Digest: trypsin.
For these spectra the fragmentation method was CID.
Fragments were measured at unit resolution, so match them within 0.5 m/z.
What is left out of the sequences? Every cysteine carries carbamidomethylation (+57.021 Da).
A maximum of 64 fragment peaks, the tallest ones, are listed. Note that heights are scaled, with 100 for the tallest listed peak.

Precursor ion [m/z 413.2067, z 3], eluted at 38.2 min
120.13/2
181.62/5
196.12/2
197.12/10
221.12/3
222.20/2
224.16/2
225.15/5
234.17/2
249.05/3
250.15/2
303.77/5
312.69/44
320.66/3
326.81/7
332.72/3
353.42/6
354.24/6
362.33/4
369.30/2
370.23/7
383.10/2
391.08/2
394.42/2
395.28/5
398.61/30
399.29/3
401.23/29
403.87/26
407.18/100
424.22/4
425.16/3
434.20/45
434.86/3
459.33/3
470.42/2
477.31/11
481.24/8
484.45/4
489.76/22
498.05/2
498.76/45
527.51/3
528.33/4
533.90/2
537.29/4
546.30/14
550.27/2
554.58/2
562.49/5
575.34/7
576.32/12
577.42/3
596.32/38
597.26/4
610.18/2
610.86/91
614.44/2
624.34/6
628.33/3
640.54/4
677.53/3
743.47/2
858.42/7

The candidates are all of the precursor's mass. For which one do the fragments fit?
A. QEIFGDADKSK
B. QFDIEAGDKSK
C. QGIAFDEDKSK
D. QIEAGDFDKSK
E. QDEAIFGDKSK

D - QIEAGDFDKSK.

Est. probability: 99%
Peak identities:
234.17 → y2+
362.33 → y3+
477.31 → y4+
624.34 → y5+
312.69 → y5++
370.23 → y6++
398.61 → y7++
434.20 → y8++
498.76 → y9++
489.76 → y9-H2O++
224.16 → b2-H2O+
225.15 → b2-NH3+
424.22 → b4-H2O+
481.24 → b5-H2O+
596.32 → b6-H2O+
546.30 → b10++ or y10-H2O++
407.18 → parent-H2O+++
120.13 → F immonium